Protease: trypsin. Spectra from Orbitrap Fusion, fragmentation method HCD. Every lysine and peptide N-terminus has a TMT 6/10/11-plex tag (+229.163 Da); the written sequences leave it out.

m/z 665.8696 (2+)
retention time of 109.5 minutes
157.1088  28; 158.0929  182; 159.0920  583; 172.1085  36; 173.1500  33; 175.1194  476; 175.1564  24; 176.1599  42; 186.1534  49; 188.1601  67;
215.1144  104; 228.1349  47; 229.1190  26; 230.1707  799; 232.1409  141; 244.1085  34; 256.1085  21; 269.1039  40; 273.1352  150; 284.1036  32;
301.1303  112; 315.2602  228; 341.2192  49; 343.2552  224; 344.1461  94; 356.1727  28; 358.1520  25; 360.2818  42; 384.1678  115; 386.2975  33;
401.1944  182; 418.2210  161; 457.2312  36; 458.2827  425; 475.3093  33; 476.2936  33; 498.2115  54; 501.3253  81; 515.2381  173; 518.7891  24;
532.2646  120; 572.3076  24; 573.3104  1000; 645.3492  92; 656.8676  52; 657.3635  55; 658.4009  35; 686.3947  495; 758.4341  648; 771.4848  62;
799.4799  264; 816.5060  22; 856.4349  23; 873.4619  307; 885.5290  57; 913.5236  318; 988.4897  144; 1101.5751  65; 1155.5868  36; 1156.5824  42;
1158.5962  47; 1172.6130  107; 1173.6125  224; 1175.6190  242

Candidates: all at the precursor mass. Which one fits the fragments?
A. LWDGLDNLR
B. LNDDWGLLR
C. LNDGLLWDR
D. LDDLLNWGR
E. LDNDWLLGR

Option D, LDDLLNWGR.

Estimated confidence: 99%
Ions assigned: {"157.1088": "y1-H2O", "158.0929": "y1-NH3", "159.0920": "immonium W", "175.1194": "y1", "215.1144": "y2-NH3", "228.1349": "internal-LN", "229.1190": "internal-DL", "230.1707": "whole tag", "232.1409": "y2", "244.1085": "internal-WG", "273.1352": "internal-NW-CO", "301.1303": "internal-NW", "315.2602": "a1", "341.2192": "internal-LLN", "343.2552": "b1", "344.1461": "internal-DDL", "358.1520": "internal-NWG", "401.1944": "y3-NH3", "418.2210": "y3", "457.2312": "internal-DDLL", "458.2827": "b2", "515.2381": "y4-NH3", "532.2646": "y4", "573.3104": "b3", "645.3492": "y5", "656.8676": "prec-H2O++", "657.3635": "prec-NH3++", "658.4009": "a4", "686.3947": "b4", "758.4341": "y6", "771.4848": "a5", "799.4799": "b5", "856.4349": "y7-NH3", "873.4619": "y7", "885.5290": "a6", "913.5236": "b6", "988.4897": "y8"}